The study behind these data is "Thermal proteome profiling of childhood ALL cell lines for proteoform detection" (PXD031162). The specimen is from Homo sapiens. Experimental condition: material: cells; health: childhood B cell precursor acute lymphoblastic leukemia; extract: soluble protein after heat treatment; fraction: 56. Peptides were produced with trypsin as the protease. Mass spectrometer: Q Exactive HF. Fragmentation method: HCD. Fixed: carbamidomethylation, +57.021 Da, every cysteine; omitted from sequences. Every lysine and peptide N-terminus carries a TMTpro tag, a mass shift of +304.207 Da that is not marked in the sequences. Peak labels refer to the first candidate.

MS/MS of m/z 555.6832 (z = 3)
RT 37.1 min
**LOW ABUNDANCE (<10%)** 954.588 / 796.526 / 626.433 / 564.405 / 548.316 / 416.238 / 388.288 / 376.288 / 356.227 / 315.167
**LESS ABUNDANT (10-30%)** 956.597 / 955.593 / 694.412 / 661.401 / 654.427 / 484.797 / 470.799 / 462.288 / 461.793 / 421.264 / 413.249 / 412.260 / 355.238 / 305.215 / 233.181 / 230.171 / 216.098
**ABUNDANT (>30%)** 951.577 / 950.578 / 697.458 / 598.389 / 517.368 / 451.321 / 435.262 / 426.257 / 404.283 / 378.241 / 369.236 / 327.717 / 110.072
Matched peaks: 451.321: y(1) +K; 598.389: y(2) +F; 697.458: y(3) +V; 796.526: y(4) +V; 404.283: b(1) +V; 517.368: b(2) +L; 654.427: b(3) +H; 327.717: b(3) 2+; 378.241: b(4) 2+ +T; 435.262: b(5) 2+ +N; 484.797: b(6) 2+ +V; 369.236: b(4)-H2O 2+; 426.257: b(5)-H2O 2+; 950.578: b(6)-H2O; 376.288: a(1); 626.433: a(3); 216.098: int(TN); 315.167: int(TNV); 110.072: immonium H; 305.215: tag ion; 951.577: b(6)-H2O iso1
Proposed sequence: VLHTNVVFK (99%)
Modified residues: only the fixed ones
Chemical formula: C66[13C]14H131N15[15N]4O18
Calculated monoisotopic mass: 1664.0271 Da
Explained intensity: 77%
Cleavages seen: 8 of 8
Taxon: Homo sapiens
Measured neutral mass: 1664.028 Da
Residues the ladder does not order: none